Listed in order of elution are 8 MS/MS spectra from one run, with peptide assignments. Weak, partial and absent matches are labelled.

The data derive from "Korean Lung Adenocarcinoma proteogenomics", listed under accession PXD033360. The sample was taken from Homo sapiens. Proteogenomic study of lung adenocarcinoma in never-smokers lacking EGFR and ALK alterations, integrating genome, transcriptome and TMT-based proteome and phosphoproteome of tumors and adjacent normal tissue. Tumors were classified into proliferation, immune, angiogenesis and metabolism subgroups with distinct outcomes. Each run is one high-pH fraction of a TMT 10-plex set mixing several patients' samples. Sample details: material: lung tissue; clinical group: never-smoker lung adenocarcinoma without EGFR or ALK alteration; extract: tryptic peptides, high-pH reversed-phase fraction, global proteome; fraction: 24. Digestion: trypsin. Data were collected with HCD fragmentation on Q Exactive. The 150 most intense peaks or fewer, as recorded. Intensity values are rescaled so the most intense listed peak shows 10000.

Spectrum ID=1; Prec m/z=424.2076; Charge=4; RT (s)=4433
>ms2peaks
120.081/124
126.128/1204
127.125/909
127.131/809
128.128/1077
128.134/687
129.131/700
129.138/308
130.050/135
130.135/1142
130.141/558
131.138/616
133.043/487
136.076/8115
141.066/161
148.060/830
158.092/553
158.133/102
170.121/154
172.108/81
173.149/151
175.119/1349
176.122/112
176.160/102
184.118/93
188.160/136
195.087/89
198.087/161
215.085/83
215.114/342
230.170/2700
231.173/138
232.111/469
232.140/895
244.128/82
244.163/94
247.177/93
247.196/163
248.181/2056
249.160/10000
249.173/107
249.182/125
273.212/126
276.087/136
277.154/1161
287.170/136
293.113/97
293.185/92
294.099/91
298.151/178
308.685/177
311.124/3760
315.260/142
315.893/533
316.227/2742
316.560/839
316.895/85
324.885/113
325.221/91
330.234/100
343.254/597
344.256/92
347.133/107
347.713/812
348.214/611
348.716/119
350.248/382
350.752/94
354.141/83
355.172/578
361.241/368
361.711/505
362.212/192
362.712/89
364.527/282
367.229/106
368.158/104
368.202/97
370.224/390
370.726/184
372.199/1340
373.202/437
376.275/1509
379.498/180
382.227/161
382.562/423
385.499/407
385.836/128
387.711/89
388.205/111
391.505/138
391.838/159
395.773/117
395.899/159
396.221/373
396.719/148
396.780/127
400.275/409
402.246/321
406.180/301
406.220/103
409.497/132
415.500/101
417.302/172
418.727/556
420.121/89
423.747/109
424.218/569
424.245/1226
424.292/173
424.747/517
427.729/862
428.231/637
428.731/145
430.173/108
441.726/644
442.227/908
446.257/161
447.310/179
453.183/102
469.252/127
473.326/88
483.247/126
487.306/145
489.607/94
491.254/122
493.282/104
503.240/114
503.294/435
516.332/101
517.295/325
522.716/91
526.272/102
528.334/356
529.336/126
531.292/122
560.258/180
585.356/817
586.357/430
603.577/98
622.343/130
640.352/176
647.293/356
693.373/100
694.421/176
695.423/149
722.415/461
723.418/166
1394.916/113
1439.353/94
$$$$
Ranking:
1) (+229.16)-IGQGHC(+57.02)VSGM(+15.99)GMGR with an M+2 precursor, favoured, 75%
2) (+229.16)-IGQGHC(+57.02)VSGMGM(+15.99)GR with an M+2 precursor, outside chance, 10%
Species: Homo sapiens
Precursor neutral mass: 1692.801 Da (M+2 peak)
Fragment ions (first sequence): tag reporter 126.128, tag reporter 127.125, tag reporter 127.131, tag reporter 128.128, tag reporter 128.134, tag reporter 129.131, tag reporter 129.138, tag reporter 130.135, tag reporter 130.141, tag reporter 131.138, imm. C(cam) 133.043, y1-NH3+ 158.092, y1+ 175.119, y1+ isotope 176.122, y2-NH3+ 215.114, cleaved tag 230.170, cleaved tag isotope 231.173, y2+ 232.140, a1+ 315.260, b1+ 343.254, b1+ isotope 344.256, b5++ 361.711, b5++ isotope 362.212, b5++ 2nd isotope 362.712, b2+ 400.275, b6++ 441.726, b6++ isotope 442.227, y5-CH4SO+ 503.240, b3+ 528.334, b3+ isotope 529.336, y6-CH4SO+ 560.258, b4+ 585.356, b4+ isotope 586.357, y7-CH4SO+ 647.293, a5+ 694.421, a5+ isotope 695.423, b5+ 722.415, b5+ isotope 723.418

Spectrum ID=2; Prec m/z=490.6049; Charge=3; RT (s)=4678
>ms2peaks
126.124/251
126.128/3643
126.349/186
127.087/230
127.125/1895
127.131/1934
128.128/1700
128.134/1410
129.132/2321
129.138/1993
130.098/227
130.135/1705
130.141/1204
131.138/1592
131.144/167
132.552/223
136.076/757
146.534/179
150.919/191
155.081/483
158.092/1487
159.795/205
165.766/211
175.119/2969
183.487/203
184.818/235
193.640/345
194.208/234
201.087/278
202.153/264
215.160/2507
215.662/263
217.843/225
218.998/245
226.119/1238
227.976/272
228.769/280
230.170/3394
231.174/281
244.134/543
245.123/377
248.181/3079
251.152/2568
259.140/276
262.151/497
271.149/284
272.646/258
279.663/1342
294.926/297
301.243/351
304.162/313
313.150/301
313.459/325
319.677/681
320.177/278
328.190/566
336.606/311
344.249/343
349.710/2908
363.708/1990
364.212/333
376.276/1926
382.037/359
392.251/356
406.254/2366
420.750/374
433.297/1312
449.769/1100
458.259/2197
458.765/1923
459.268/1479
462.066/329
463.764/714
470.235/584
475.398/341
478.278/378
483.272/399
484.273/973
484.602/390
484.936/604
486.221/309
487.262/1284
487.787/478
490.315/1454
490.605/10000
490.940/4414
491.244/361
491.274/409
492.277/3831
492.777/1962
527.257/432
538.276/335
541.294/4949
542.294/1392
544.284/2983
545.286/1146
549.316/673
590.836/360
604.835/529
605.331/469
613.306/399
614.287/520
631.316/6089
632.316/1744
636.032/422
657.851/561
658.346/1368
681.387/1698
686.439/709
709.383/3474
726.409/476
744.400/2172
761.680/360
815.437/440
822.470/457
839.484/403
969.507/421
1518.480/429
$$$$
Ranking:
1) (+229.16)-RDGPALSGPQSR, secure, 99%
Cleavages seen: 10 of 11
Species: Homo sapiens
Precursor neutral mass: 1468.793 Da
Fragment ions: tag reporter 126.124, tag reporter 126.128, internal GP-CO 127.087, tag reporter 127.125, tag reporter 127.131, tag reporter 128.128, tag reporter 128.134, tag reporter 129.132, tag reporter 129.138, tag reporter 130.135, tag reporter 130.141, tag reporter 131.138, tag reporter 131.144, internal GP 155.081, y1-NH3+ 158.092, y1+ 175.119, b1++ 193.640, internal PQ 226.119, cleaved tag 230.170, cleaved tag isotope 231.174, y4++ 244.134, y2-NH3+ 245.123, b2++ 251.152, y2+ 262.151, b3-NH3++ 271.149, y5++ 272.646, b3++ 279.663, internal PQS 313.150, b4-NH3++ 319.677, b4-NH3++ isotope 320.177, b4++ 328.190, b5++ 363.708, b5++ isotope 364.212, b7++ 463.764, y4-NH3+ 470.235, b8-H2O++ 483.272, b2-NH3+ 484.273, y4+ 487.262, parent+++ 490.605, parent+++ isotope 490.940, parent+++ 2nd isotope 491.274, b8++ 492.277, b8++ isotope 492.777, y5-NH3+ 527.257, b3-NH3+ 541.294, b3-NH3+ isotope 542.294, y5+ 544.284, y5+ isotope 545.286, b10++ 604.835, y6-H2O+ 613.306, y6-NH3+ 614.287, y6+ 631.316, y6+ isotope 632.316, b5-NH3+ 709.383, b5+ 726.409, y7+ 744.400, y8+ 815.437, b6-NH3+ 822.470, y10+ 969.507

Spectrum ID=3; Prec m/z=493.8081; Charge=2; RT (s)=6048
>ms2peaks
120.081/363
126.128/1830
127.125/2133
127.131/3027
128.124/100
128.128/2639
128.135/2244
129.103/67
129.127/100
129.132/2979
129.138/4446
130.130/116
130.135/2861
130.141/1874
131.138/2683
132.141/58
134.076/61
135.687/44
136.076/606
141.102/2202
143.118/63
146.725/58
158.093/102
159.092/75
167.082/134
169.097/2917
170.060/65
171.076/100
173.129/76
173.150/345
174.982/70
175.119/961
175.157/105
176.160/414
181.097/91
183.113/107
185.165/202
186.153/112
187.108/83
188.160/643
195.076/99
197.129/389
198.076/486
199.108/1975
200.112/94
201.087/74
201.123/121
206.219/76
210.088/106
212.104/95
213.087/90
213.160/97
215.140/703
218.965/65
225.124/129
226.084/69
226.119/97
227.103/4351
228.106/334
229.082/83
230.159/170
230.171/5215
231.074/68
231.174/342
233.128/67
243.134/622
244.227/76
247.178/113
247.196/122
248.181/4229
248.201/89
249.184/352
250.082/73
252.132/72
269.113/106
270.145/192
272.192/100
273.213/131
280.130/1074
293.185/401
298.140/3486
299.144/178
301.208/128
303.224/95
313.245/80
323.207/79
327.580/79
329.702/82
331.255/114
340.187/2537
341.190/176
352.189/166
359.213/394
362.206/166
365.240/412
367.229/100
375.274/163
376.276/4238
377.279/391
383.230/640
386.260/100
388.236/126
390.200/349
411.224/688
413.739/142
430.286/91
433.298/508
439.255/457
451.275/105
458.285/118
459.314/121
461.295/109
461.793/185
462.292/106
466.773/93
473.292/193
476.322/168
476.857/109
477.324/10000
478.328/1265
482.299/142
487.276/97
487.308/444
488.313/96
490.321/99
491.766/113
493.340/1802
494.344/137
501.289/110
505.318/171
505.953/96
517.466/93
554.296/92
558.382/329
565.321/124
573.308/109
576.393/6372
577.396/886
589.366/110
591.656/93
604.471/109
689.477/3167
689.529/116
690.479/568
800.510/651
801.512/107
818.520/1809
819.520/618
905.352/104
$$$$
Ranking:
1) APELVTK(+229.16), secure, 99%
Cleavages seen: 6 of 6
Species: Homo sapiens
Precursor neutral mass: 985.602 Da
Fragment ions: tag reporter 126.128, tag reporter 127.125, tag reporter 127.131, tag reporter 128.124, tag reporter 128.128, tag reporter 128.135, tag reporter 129.127, tag reporter 129.132, tag reporter 129.138, tag reporter 130.130, tag reporter 130.135, tag reporter 130.141, tag reporter 131.138, tag reporter isotope 132.141, a2+ 141.102, b2+ 169.097, internal VT-CO 173.129, internal VT-H2O 183.113, internal LV-CO 185.165, internal PE-CO 199.108, internal PE-CO isotope 200.112, internal VT 201.123, internal LV 213.160, internal EL-CO 215.140, internal EL-H2O 225.124, internal PE 227.103, internal PE isotope 228.106, cleaved tag 230.171, cleaved tag isotope 231.174, internal EL 243.134, a3+ 270.145, b3-H2O+ 280.130, b3+ 298.140, b3+ isotope 299.144, internal PEL 340.187, internal PEL isotope 341.190, y1+ 376.276, y1+ isotope 377.279, a4+ 383.230, b4+ 411.224, internal PELV 439.255, y6++ 458.285, y2-H2O+ 459.314, y2+ 477.324, y2+ isotope 478.328, y3-H2O+ 558.382, y3+ 576.393, y3+ isotope 577.396, y4+ 689.477, y4+ isotope 690.479, y5-H2O+ 800.510, y5-H2O+ isotope 801.512, y5+ 818.520, y5+ isotope 819.520

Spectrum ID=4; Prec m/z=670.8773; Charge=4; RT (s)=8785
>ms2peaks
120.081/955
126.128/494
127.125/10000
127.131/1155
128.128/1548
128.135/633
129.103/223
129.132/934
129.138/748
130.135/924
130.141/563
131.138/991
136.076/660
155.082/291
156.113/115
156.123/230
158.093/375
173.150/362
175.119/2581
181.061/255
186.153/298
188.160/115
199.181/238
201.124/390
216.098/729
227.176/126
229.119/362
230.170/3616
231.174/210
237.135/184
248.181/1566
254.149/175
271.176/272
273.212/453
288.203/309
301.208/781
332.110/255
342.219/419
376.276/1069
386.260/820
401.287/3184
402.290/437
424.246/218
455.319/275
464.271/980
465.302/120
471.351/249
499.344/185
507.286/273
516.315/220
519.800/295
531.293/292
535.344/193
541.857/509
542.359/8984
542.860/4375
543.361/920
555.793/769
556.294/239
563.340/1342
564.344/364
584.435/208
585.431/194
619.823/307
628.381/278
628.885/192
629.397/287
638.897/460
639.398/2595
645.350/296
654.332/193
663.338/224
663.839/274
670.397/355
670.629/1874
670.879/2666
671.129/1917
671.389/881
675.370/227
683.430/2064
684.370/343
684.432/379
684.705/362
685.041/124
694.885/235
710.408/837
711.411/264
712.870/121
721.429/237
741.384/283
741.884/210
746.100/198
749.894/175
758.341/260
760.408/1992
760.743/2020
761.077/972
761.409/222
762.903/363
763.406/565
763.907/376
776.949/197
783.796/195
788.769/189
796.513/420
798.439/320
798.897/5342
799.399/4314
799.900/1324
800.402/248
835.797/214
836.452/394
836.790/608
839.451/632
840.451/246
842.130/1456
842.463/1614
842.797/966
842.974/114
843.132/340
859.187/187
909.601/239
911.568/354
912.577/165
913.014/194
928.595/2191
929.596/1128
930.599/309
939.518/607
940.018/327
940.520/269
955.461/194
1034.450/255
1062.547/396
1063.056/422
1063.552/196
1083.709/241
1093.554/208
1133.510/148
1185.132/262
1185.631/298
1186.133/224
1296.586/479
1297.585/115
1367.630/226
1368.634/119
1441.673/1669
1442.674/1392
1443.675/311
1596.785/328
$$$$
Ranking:
1) (+229.16)-AYVFERDQSVGDPK(+229.16)IDLIR with an M+1 precursor, secure, 99%
Cleavages seen: 16 of 18
Species: Homo sapiens
Precursor neutral mass: 2679.480 Da (M+1 peak)
Fragment ions: imm. F 120.081, tag reporter 126.128, tag reporter 127.125, tag reporter 127.131, tag reporter 128.128, tag reporter 128.135, tag reporter 129.132, tag reporter 129.138, tag reporter 130.135, tag reporter 130.141, tag reporter 131.138, imm. Y 136.076, y1-NH3+ 158.093, y1+ 175.119, internal LI-CO 199.181, internal ID-CO 201.124, internal QS 216.098, internal LI 227.176, internal ID 229.119, cleaved tag 230.170, cleaved tag isotope 231.174, y2-NH3+ 271.176, a1+ 273.212, y2+ 288.203, b1+ 301.208, y3+ 401.287, y3+ isotope 402.290, internal PK(+229.16) 455.319, b2+ 464.271, internal K(+229.16)I 471.351, y4+ 516.315, a3+ 535.344, y7++ 542.359, y7++ isotope 542.860, y7++ 2nd isotope 543.361, b7++ 555.793, b7++ isotope 556.294, b3+ 563.340, b3+ isotope 564.344, b8++ 619.823, y9++ 628.381, y9++ isotope 628.885, y5+ 629.397, b9-H2O++ 654.332, b9++ 663.338, b9++ isotope 663.839, parent++++ 670.629, parent++++ isotope 670.879, parent++++ 2nd isotope 671.129, internal DPK(+229.16)I 683.430, b14+++ 684.370, internal DPK(+229.16)I isotope 684.432, b14+++ isotope 684.705, b14+++ 2nd isotope 685.041, b4+ 710.408, b4+ isotope 711.411, b10++ 712.870, y11++ 721.429, b11++ 741.384, b11++ isotope 741.884, b16+++ 760.408, b16+++ isotope 760.743, b16+++ 2nd isotope 761.077, b16+++ 3rd isotope 761.409, y12-NH3++ 776.949, internal PK(+229.16)IDL 796.513, b12++ 798.897, b12++ isotope 799.399, b12++ 2nd isotope 799.900, b12++ 3rd isotope 800.402, b18+++ 835.797, b5+ 839.451, b5+ isotope 840.451, internal PK(+229.16)IDLI 909.601, y7+ 1083.709, b7-NH3+ 1093.554, b12+ 1596.785

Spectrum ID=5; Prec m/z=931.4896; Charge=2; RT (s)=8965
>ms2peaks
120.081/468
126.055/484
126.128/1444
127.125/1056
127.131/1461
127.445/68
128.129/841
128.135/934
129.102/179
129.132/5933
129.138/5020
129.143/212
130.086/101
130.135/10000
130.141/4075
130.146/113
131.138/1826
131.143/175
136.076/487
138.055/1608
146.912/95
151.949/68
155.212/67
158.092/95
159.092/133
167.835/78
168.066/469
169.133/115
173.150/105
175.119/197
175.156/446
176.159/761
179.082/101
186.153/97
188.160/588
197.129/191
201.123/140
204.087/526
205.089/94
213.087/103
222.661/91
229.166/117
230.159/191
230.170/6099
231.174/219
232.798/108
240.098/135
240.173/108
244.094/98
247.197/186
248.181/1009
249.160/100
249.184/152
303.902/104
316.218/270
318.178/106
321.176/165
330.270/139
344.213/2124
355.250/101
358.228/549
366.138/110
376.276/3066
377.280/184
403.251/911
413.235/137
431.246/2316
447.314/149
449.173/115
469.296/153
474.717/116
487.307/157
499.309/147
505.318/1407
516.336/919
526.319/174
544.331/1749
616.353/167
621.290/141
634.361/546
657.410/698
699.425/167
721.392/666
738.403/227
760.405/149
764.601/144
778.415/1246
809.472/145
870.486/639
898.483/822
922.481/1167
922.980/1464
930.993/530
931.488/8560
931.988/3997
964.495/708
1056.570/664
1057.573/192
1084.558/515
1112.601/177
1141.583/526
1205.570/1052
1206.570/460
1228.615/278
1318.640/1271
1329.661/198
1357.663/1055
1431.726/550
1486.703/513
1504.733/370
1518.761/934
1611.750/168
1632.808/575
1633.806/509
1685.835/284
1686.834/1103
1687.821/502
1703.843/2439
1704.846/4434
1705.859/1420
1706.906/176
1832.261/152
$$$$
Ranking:
1) (+229.16)-NSLLN(-17.03)GSWGSEEK(+229.16), favoured, 70%
2) something else, outside chance, 30%
Precursor neutral mass: 1860.965 Da
Fragment ions: tag reporter 126.128, tag reporter 127.125, tag reporter 127.131, tag reporter 128.129, tag reporter 128.135, tag reporter 129.132, tag reporter 129.138, tag reporter 129.143, tag reporter 130.135, tag reporter 130.141, tag reporter 130.146, tag reporter 131.138, tag reporter 131.143, imm. W 159.092, internal SL 201.123, cleaved tag 230.170, cleaved tag isotope 231.174, a1+ 316.218, b1+ 344.213, y1+ 376.276, y1+ isotope 377.280, a2+ 403.251, b2-H2O+ 413.235, b2+ 431.246, y2-H2O+ 487.307, y2+ 505.318, a3+ 516.336, b3-H2O+ 526.319, b3+ 544.331, y3-H2O+ 616.353, y3+ 634.361, b4+ 657.410, y4+ 721.392, y5-H2O+ 760.405, y5+ 778.415, a7+ 870.486, b7+ 898.483, parent-H2O++ 922.481, parent-NH3++ 922.980, parent++ 931.488, parent++ isotope 931.988, y6+ 964.495, a8+ 1056.570, a8+ isotope 1057.573, b8+ 1084.558, b9+ 1141.583, y9+ 1205.570, y9+ isotope 1206.570, b10+ 1228.615, y10+ 1318.640, a11+ 1329.661, b11+ 1357.663, y11+ 1431.726, b12+ 1486.703, y12+ 1518.761

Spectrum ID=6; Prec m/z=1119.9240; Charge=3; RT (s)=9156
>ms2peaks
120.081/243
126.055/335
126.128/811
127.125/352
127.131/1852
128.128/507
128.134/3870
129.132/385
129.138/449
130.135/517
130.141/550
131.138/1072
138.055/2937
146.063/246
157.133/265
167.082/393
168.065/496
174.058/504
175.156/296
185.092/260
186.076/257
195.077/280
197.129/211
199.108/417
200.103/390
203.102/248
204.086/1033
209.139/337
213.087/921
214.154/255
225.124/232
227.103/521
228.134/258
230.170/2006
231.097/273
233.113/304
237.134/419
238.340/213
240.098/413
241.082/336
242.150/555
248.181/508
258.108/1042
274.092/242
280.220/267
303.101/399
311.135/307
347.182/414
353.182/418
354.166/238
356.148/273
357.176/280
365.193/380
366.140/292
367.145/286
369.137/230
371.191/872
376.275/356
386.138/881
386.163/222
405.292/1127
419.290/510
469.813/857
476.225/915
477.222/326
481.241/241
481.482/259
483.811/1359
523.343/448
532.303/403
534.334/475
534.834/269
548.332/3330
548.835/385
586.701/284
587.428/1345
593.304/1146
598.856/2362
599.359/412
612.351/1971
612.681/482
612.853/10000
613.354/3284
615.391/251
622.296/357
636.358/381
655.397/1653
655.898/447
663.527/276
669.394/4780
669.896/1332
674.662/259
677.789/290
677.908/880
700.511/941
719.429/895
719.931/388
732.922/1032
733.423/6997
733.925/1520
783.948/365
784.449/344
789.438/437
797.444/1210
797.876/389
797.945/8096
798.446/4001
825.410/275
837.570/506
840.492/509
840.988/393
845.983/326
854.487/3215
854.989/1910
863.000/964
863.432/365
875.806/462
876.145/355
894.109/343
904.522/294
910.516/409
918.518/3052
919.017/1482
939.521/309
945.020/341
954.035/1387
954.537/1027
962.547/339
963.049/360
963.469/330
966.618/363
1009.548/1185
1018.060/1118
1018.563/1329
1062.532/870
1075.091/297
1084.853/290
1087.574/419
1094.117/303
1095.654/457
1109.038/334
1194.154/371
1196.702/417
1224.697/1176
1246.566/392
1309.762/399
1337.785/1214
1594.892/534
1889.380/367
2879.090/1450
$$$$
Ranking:
1) (+229.16)-K(+229.16)LHEEEIQELQAQIQEQHVQIDVD, secure, 99%
Cleavages seen: 15 of 23
Species: Homo sapiens
Precursor neutral mass: 3356.750 Da
Fragment ions: tag reporter 126.128, tag reporter 127.125, tag reporter 127.131, tag reporter 128.128, tag reporter 128.134, tag reporter 129.132, tag reporter 129.138, tag reporter 130.135, tag reporter 130.141, tag reporter 131.138, internal QA 200.103, internal HV-CO 209.139, internal IQ-CO 214.154, internal VQ 228.134, cleaved tag 230.170, y2+ 233.113, internal HV 237.134, internal QE-H2O 240.098, internal IQ 242.150, internal QE 258.108, internal EIQ-H2O 353.182, internal QID 357.176, internal QHV 365.193, internal EIQ 371.191, b3++ 419.290, b4++ 483.811, b5++ 548.332, b5++ isotope 548.835, b1+ 587.428, b6++ 612.853, b6++ isotope 613.354, b7++ 669.394, b7++ isotope 669.896, b2+ 700.511, b8++ 733.423, b8++ isotope 733.925, b9-NH3++ 789.438, b9++ 797.945, b9++ isotope 798.446, y7+ 825.410, b3+ 837.570, b10++ 854.487, b10++ isotope 854.989, b11++ 918.518, b11++ isotope 919.017, b12++ 954.035, b12++ isotope 954.537, b4+ 966.618, b13-NH3++ 1009.548, b13++ 1018.060, b13++ isotope 1018.563, b5+ 1095.654, b16-H2O++ 1194.154, a6+ 1196.702, b6+ 1224.697, b7+ 1337.785, b9+ 1594.892

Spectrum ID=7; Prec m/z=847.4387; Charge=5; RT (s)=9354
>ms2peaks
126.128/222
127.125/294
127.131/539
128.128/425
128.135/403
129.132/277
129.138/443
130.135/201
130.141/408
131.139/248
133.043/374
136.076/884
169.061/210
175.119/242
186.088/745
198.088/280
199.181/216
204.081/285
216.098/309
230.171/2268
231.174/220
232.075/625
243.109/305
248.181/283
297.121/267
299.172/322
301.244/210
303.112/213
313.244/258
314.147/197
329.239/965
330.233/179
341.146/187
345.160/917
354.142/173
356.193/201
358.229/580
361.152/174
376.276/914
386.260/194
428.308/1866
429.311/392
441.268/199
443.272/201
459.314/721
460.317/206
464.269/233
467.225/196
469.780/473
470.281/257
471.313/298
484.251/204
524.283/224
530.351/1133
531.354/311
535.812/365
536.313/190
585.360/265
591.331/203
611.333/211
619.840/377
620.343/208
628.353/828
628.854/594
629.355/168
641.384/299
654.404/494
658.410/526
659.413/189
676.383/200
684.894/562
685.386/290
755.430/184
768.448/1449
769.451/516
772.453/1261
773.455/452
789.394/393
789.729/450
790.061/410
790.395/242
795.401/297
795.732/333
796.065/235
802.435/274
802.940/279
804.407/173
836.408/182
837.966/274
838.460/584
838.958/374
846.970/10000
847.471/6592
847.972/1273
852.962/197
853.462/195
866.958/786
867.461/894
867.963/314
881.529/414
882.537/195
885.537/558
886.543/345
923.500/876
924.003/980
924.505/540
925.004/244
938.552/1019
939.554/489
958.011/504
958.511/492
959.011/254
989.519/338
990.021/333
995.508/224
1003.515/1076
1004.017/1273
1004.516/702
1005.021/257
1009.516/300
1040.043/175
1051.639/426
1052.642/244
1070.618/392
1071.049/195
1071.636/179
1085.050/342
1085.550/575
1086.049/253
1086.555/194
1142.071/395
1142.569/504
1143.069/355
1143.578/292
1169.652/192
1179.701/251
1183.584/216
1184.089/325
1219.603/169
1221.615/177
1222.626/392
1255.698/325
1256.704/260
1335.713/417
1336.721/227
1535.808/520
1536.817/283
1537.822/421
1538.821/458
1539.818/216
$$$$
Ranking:
1) (+229.16)-VVPENLGLQEGTHELC(+57.02)YNTAC(+57.02)ALIGQGQLNQAM(+15.99)K(+229.16) with an M+2 precursor, favoured, 80%
2) something else, outside chance, 20%
Precursor neutral mass: 4232.157 Da (M+2 peak)
Fragment ions: tag reporter 126.128, tag reporter 127.125, tag reporter 127.131, tag reporter 128.128, tag reporter 128.135, tag reporter 129.132, tag reporter 129.138, tag reporter 130.135, tag reporter 130.141, tag reporter 131.139, imm. C(cam) 133.043, imm. Y 136.076, cleaved tag 230.171, cleaved tag isotope 231.174, internal GQG 243.109, internal GLQ 299.172, a1+ 301.244, internal AC(+57.02)A 303.112, internal QGQ 314.147, b1+ 329.239, internal PEN 341.146, internal C(+57.02)AL 345.160, internal QLN 356.193, y1+ 376.276, b2+ 428.308, b2+ isotope 429.311, y2-CH4SO+ 459.314, y2-CH4SO+ isotope 460.317, internal QLNQ 484.251, y3-CH4SO+ 530.351, y3-CH4SO+ isotope 531.354, b4+ 654.404, y4-CH4SO+ 658.410, y4-CH4SO+ isotope 659.413, b5+ 768.448, b5+ isotope 769.451, y5-CH4SO+ 772.453, y5-CH4SO+ isotope 773.455, b13++ 802.435, b13++ isotope 802.940, b14++ 866.958, b14++ isotope 867.461, b14++ 2nd isotope 867.963, b6+ 881.529, b6+ isotope 882.537, y6-CH4SO+ 885.537, y6-CH4SO+ isotope 886.543, b15++ 923.500, b15++ isotope 924.003, b15++ 2nd isotope 924.505, b15++ 3rd isotope 925.004, b7+ 938.552, b7+ isotope 939.554, b16++ 1003.515, b16++ isotope 1004.017, b16++ 2nd isotope 1004.516, b16++ 3rd isotope 1005.021, b8+ 1051.639, b8+ isotope 1052.642, y8-CH4SO+ 1070.618, b17++ 1085.050, b17++ isotope 1085.550, b17++ 2nd isotope 1086.049, b17++ 3rd isotope 1086.555, b18++ 1142.071, b18++ isotope 1142.569, b18++ 2nd isotope 1143.069, b18++ 3rd isotope 1143.578, b9+ 1179.701, b19-H2O++ 1183.584, b19-H2O++ isotope 1184.089, b20-NH3++ 1219.603, y10-CH4SO+ 1255.698, y10-CH4SO+ isotope 1256.704

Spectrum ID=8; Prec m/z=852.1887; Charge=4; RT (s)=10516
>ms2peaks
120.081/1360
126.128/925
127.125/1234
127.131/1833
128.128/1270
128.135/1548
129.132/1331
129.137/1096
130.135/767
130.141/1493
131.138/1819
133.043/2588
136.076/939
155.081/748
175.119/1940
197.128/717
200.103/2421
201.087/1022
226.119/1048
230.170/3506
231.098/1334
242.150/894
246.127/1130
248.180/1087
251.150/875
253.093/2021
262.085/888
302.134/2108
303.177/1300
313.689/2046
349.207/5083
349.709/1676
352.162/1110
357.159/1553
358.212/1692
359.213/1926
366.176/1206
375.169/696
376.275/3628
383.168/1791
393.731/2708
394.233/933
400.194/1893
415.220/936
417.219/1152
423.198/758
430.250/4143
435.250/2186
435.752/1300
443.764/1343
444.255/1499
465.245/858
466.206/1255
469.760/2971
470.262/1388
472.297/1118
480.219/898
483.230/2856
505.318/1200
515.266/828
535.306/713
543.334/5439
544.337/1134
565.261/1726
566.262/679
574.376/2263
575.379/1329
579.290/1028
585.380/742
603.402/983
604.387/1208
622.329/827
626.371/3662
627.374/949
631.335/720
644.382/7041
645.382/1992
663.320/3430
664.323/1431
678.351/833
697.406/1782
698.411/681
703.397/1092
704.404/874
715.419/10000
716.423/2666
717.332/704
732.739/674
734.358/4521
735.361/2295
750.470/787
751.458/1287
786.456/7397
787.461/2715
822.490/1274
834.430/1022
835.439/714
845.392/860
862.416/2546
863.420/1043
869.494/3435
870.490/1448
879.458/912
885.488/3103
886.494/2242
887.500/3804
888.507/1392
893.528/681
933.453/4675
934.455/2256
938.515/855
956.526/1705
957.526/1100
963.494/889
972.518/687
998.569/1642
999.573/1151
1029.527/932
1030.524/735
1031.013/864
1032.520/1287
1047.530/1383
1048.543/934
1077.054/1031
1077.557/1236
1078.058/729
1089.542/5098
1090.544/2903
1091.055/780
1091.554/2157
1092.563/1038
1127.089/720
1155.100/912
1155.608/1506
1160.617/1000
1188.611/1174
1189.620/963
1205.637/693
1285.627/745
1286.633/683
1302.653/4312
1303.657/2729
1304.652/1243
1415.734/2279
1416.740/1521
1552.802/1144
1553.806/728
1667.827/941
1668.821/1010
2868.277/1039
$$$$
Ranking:
1) (+229.16)-EAITAATC(+57.02)LTEALVDHLNVGVAQAYM(+15.99)NQR with an M+1 precursor, probable, 95%
Cleavages seen: 15 of 28
Species: Homo sapiens
Precursor neutral mass: 3404.726 Da (M+1 peak)
Fragment ions: tag reporter 126.128, tag reporter 127.125, tag reporter 127.131, tag reporter 128.128, tag reporter 128.135, tag reporter 129.132, tag reporter 129.137, tag reporter 130.135, tag reporter 130.141, tag reporter 131.138, imm. C(cam) 133.043, imm. Y 136.076, y1+ 175.119, cleaved tag 230.170, internal TEA 302.134, y2+ 303.177, internal VDH 352.162, internal TC(+57.02)L-H2O 357.159, b1+ 359.213, internal DHL 366.176, internal TC(+57.02)L 375.169, y3-NH3+ 400.194, internal LTEA 415.220, y3+ 417.219, b2+ 430.250, internal LVDH 465.245, internal DHLN 480.219, b3+ 543.334, b3+ isotope 544.337, b4-H2O+ 626.371, b4-H2O+ isotope 627.374, b4+ 644.382, b4+ isotope 645.382, y5-CH4SO+ 663.320, y5-CH4SO+ isotope 664.323, b5-H2O+ 697.406, b5-H2O+ isotope 698.411, b5+ 715.419, b5+ isotope 716.423, y6-CH4SO+ 734.358, y6-CH4SO+ isotope 735.361, b6+ 786.456, b6+ isotope 787.461, y7-CH4SO+ 862.416, y7-CH4SO+ isotope 863.420, b7-H2O+ 869.494, b7-H2O+ isotope 870.490, b7+ 887.500, b7+ isotope 888.507, y8-CH4SO+ 933.453, y8-CH4SO+ isotope 934.455, b16++ 963.494, b8-H2O+ 1029.527, b8-H2O+ isotope 1030.524, y9-CH4SO+ 1032.520, b8+ 1047.530, b18++ 1077.054, b18++ isotope 1077.557, b18++ 2nd isotope 1078.058, y10-CH4SO+ 1089.542, y10-CH4SO+ isotope 1090.544, y10-CH4SO+ 2nd isotope 1091.554, y10-CH4SO+ 3rd isotope 1092.563, b20++ 1155.100, b20++ isotope 1155.608, b9+ 1160.617, y11-CH4SO+ 1188.611, y11-CH4SO+ isotope 1189.620, y12-CH4SO+ 1302.653, y12-CH4SO+ isotope 1303.657, y12-CH4SO+ 2nd isotope 1304.652, y13-CH4SO+ 1415.734, y13-CH4SO+ isotope 1416.740, y14-CH4SO+ 1552.802, y14-CH4SO+ isotope 1553.806, y15-CH4SO+ 1667.827, y15-CH4SO+ isotope 1668.821